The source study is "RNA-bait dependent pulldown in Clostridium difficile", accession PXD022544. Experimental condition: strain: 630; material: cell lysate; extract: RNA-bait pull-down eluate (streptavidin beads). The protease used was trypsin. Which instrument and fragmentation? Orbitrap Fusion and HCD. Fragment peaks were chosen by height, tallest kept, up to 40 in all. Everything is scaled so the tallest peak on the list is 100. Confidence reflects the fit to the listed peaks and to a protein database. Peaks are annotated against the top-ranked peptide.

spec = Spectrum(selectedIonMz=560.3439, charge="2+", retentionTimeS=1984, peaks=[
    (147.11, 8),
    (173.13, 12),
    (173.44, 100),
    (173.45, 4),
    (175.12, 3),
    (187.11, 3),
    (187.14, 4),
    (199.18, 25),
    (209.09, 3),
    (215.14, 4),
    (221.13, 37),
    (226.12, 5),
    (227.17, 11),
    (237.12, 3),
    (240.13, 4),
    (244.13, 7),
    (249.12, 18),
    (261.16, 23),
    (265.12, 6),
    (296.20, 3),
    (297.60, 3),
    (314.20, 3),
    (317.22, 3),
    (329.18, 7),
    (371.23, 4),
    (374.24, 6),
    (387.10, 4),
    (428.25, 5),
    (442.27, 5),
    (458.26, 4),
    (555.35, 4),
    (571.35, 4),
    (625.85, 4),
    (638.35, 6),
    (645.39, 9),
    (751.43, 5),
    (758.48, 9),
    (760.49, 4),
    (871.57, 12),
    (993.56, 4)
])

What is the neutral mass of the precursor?
First m/z − 1.00728, then × 2: 1118.673 Da.

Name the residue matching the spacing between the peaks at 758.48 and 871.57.
That is a gap of 113.09, so it matches leucine or isoleucine (L/I) (residue mass 113.08).

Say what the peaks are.
147.11,y1 +K
317.22,y3 +VA
645.39,y6 +TNL
758.48,y7 +I
871.57,y8 +I
249.12,b2 +TF
371.23,y7-17^2
221.13,a2
329.18,internal-ITN
428.25,internal-TNLV
442.27,internal-IITN

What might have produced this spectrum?
TFIITNLVAK, probability 0.98

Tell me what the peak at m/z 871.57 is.
Identity of m/z 871.57: y8 - the last 8 residues (IITNLVAK), charge 1+.

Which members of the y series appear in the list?
y1, y3, y6, y7 and y8.

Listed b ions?
b2.